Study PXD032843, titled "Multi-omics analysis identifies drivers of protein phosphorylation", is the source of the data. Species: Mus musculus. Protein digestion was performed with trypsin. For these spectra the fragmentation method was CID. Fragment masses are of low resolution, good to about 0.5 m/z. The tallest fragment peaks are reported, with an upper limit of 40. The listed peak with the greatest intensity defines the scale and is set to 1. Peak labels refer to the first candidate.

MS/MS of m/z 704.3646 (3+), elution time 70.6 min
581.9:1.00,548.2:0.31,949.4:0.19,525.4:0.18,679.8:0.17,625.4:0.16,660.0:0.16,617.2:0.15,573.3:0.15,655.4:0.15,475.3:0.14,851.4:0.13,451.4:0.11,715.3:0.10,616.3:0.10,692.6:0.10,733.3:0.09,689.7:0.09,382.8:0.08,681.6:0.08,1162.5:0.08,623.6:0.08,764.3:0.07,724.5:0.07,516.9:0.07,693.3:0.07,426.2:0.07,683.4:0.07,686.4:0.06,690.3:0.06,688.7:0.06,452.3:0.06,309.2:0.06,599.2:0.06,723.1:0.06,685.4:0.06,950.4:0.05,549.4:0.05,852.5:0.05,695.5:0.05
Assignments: 451.4 [y1 +K(tmtpro)]; 548.2 [y2 +P]; 715.3 [y3 +S(ph)]; 949.4 [y5 +SF]; 475.3 [y5++]; 723.1 [y10++]; 724.5 [b4]; 525.4 [b7++ +PNN]; 1162.5 [b8 +I]; 581.9 [b8++]; 625.4 [b9++ +S]; 309.2 [y3-H3PO4++]; 764.3 [y4-H3PO4]; 382.8 [y4-H3PO4++]; 851.4 [y5-H3PO4]; 426.2 [y5-H3PO4++]; 685.4 [y9-H2O++]; 616.3 [b9-H2O++]; 689.7 [b10-H2O++]; 733.3 [b11-H3PO4++]; 852.5 [y5-H3PO4 M+1]; 950.4 [y5 M+1]
Proposed peptide: (tmtpro)-FSQGPNNISFS(ph)PK(tmtpro)
ID confidence: very strong, 99%
PTMs: a TMTpro tag on the N-terminus, phosphorylation on S11 and a TMTpro tag on K13; Elemental formula: C80[13C]14H146N19[15N]4O29P; Share of listed intensity explained: 66%; Cleavages seen: 8 of 12; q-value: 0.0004; Taxon: Mus musculus; Neutral mass: 2110.072 Da